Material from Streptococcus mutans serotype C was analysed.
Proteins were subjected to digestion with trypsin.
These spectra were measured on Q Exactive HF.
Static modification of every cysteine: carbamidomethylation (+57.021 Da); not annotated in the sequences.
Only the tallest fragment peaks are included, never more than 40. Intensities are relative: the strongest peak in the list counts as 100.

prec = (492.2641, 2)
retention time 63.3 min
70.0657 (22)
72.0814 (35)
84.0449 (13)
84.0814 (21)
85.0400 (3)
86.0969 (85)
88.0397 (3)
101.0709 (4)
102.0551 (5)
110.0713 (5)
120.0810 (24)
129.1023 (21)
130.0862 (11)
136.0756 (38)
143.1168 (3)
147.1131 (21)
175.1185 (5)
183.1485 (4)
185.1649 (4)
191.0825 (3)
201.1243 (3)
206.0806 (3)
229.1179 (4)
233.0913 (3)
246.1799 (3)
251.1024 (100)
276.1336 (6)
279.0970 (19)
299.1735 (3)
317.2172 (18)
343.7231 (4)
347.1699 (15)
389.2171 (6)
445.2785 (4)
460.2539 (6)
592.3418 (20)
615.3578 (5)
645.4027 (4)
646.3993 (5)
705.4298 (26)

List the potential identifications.
DYLFQAVK, probability 99%

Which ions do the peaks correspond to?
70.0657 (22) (none)
72.0814 (35) (imm. V)
84.0449 (13) (imm. Q-NH3)
84.0814 (21) (imm. K-NH3)
85.0400 (3) (none)
86.0969 (85) (imm. L/I)
88.0397 (3) (a(1))
101.0709 (4) (imm. Q)
102.0551 (5) (none)
110.0713 (5) (none)
120.0810 (24) (imm. F)
129.1023 (21) (y(1)-H2O)
130.0862 (11) (y(1)-NH3)
136.0756 (38) (imm. Y)
143.1168 (3) (none)
147.1131 (21) (y(1))
175.1185 (5) (none)
183.1485 (4) (none)
185.1649 (4) (none)
191.0825 (3) (none)
201.1243 (3) (none)
206.0806 (3) (none)
229.1179 (4) (none)
233.0913 (3) (none)
246.1799 (3) (y(2))
251.1024 (100) (a(2))
276.1336 (6) (FQ internal)
279.0970 (19) (b(2))
299.1735 (3) (QAV internal)
317.2172 (18) (y(3))
343.7231 (4) (none)
347.1699 (15) (FQA internal)
389.2171 (6) (LFQ internal)
445.2785 (4) (y(4))
460.2539 (6) (LFQA internal)
592.3418 (20) (y(5))
615.3578 (5) (none)
645.4027 (4) (none)
646.3993 (5) (none)
705.4298 (26) (y(6))

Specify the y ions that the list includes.
y1, y2, y3, y4, y5 and y6.